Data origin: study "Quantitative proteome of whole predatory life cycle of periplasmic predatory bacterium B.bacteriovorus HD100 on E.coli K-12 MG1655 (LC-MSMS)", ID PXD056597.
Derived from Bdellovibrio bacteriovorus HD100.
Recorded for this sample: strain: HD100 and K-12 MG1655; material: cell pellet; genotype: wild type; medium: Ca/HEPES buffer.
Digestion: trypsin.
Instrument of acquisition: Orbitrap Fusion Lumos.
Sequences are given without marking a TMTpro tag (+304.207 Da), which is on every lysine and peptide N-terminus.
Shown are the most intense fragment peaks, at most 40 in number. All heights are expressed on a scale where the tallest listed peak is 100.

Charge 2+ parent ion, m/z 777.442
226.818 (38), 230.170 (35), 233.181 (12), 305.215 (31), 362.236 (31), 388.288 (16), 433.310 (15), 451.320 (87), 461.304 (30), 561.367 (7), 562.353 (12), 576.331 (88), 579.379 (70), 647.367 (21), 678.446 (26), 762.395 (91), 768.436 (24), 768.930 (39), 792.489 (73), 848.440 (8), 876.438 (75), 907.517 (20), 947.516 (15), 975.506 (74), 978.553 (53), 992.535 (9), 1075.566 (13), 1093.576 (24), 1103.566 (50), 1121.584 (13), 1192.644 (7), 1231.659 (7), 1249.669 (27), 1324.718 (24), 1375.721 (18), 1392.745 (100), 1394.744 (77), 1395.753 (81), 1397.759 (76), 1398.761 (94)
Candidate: GVDADNVQK (0.99)
Molecular formula: C54[13C]14H114N14[15N]4O22; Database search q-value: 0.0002; Species: Bdellovibrio bacteriovorus; Residues whose order the peaks leave open: none
Marked peaks: cleaved tag at 305.215 | b1 at 362.236 | a2 at 433.310 | y1 at 451.320 | b2 at 461.304 | y2-H2O at 561.367 | y2-NH3 at 562.353 | b3 at 576.331 | y2 at 579.379 | b4 at 647.367 | y3 at 678.446 | b5 at 762.395 | precursor-H2O 2+ at 768.436 | precursor-NH3 2+ at 768.930 | y4 at 792.489 | a6 at 848.440 | b6 at 876.438 | y5 at 907.517 | a7 at 947.516 | b7 at 975.506 | y6 at 978.553 | y7-H2O at 1075.566 | y7 at 1093.576 | b8 at 1103.566 | y8 at 1192.644